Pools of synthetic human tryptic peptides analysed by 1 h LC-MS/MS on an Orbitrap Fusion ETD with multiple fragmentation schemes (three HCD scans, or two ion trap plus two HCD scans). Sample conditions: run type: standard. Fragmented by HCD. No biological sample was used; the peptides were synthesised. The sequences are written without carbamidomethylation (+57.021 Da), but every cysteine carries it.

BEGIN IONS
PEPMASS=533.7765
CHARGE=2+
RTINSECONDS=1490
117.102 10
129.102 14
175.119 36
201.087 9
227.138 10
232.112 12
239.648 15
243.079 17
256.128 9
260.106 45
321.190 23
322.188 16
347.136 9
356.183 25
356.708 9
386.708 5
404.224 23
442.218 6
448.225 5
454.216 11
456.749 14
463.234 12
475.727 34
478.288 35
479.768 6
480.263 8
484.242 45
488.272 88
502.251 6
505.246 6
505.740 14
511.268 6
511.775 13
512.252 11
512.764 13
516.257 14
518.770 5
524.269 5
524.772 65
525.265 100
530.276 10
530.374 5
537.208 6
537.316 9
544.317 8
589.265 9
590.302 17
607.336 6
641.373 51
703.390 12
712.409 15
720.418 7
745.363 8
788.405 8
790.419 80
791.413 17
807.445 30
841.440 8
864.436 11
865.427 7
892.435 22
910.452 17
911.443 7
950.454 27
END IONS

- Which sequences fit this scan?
  VCSLERFR
Probability correct: 99%
Could also be: none close

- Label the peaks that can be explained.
  parent-NH3++: 525.265
y6-NH3+: 790.419
parent-H2O++: 524.772
b2+: 260.106
y7++: 484.242
y1+: 175.119
y3+: 478.288
y7-NH3++: 475.727
y6+: 807.445
y7-NH3+: 950.454
y6++: 404.224
b7+: 892.435
y4-NH3+: 590.302
y2+: 322.188
y5-NH3+: 703.390
a2+: 232.112
a7+: 864.436
b5+: 589.265
b3+: 347.136
b6+: 745.363
y5+: 720.418
y4+: 607.336

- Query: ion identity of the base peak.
  Ion: parent-NH3++. m/z: 525.265. Corresponds to the whole peptide after loss of ammonia.

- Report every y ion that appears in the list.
  y1, y2, y3, y4, y5, y6 and y7.

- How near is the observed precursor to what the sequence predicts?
  Against the calculated m/z of 533.7768, the error is -0.5 ppm.